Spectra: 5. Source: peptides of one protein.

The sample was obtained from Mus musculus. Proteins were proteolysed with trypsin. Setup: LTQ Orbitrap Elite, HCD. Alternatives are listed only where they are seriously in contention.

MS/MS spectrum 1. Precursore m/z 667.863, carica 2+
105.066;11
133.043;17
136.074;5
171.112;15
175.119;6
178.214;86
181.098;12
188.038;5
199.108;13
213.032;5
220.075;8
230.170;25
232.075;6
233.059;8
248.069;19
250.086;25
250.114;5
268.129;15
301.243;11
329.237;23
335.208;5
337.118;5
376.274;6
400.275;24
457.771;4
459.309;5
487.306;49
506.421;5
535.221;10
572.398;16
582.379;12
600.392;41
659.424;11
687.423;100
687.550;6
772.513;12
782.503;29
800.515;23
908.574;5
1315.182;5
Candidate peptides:
1. (+229.16)-VASISLPTSC(+57.02)A (firm)
Fragment assignments:
133.043 immonium C(cam)
171.112 PT-CO internal
181.098 PT-H2O internal
199.108 PT internal
220.075 SC(+57.02)-CO internal
230.170 cleaved tag
232.075 y2-H2O
248.069 SC(+57.02) internal
250.086 y2
301.243 a1
329.237 b1
337.118 y3
400.275 b2
459.309 a3
487.306 b3
535.221 y5
572.398 a4
582.379 b4-H2O
600.392 b4
659.424 a5
687.423 b5
772.513 a6
782.503 b6-H2O
800.515 b6

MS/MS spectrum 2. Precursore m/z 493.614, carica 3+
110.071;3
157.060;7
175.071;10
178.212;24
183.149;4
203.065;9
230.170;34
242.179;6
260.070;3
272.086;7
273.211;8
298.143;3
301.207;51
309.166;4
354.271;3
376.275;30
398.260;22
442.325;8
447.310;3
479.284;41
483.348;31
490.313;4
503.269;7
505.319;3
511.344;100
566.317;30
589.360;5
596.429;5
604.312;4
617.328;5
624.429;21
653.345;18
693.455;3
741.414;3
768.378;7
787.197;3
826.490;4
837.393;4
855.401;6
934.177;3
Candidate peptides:
1. (+229.16)-APILSDSSCK(+229.16) (firm)
Fragment assignments:
157.060 SS-H2O internal
175.071 SS internal
203.065 SD internal
230.170 cleaved tag
273.211 a1
301.207 b1
376.275 y1
398.260 b2
479.284 y2
483.348 a3
511.344 b3
566.317 y3
596.429 a4
624.429 b4
653.345 y4
693.455 b5-H2O
768.378 y5
826.490 b6
837.393 y6-H2O
855.401 y6

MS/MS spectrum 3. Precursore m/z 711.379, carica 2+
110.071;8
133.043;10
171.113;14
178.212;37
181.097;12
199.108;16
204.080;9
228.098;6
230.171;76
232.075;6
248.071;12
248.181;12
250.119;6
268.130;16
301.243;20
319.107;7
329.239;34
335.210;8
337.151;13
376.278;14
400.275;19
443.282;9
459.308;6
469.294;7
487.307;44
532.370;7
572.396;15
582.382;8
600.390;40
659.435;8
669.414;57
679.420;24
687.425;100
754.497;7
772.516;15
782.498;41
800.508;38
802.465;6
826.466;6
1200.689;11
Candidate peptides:
1. (+229.16)-VASISLPTSC(+57.02)AS (firm)
Fragment assignments:
133.043 immonium C(cam)
171.113 PT-CO internal
181.097 PT-H2O internal
199.108 PT internal
204.080 C(+57.02)A-CO internal
230.171 cleaved tag
232.075 C(+57.02)A internal
248.071 SC(+57.02) internal
301.243 a1
319.107 y3-H2O
329.239 b1
400.275 b2
459.308 a3
469.294 b3-H2O
487.307 b3
572.396 a4
582.382 b4-H2O
600.390 b4
669.414 b5-H2O
687.425 b5
772.516 a6
782.498 b6-H2O
800.508 b6

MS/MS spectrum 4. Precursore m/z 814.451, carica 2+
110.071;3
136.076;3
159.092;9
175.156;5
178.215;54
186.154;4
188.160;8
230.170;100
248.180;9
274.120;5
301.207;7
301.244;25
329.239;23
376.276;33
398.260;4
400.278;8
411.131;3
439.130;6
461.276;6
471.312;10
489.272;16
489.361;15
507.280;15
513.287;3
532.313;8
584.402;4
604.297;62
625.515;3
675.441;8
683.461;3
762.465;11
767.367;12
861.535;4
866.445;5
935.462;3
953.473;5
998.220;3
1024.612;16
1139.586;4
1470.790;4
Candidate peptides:
1. (+229.16)-VC(+57.02)N(+0.98)YVSWIK(+229.16) (firm)
Fragment assignments:
136.076 immonium Y
159.092 immonium W
230.170 cleaved tag
274.120 SW internal
301.244 a1
329.239 b1
376.276 y1
439.130 C(+57.02)N(+0.98)Y internal
461.276 a2
489.272 b2
489.361 y2
604.297 b3
675.441 y3
762.465 y4
767.367 b4
861.535 y5
935.462 b6-H2O
953.473 b6
1024.612 y6

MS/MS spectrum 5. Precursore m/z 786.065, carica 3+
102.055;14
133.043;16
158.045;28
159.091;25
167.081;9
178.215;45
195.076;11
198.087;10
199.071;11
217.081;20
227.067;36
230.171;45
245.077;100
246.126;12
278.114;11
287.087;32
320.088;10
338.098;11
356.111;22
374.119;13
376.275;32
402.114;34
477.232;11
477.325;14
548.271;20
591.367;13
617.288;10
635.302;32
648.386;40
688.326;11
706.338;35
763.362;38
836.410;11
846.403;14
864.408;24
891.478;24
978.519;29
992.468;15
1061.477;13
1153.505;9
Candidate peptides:
1. (+229.16)-SC(+57.02)ASAGTQC(+57.02)LISGWGNTK(+229.16) (firm)
Fragment assignments:
133.043 immonium C(cam)
159.091 immonium W
230.171 cleaved tag
376.275 y1
477.232 b2
477.325 y2
548.271 b3
591.367 y3
617.288 b4-H2O
635.302 b4
648.386 y4
688.326 b5-H2O
706.338 b5
763.362 b6
836.410 a7
846.403 b7-H2O
864.408 b7
978.519 y7
992.468 b8

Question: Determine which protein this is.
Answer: Serine protease 1 (PRSS1, P00760, Bos taurus).

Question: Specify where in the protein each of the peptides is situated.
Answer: VASISLPTSCA (123-133), VASISLPTSCAS (123-134), SCASAGTQCLISGWGNTK (131-148), APILSDSSCK (163-172), VCNYVSWIK (232-240).

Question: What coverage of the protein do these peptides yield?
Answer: In residues: 45 of 246, or 18%.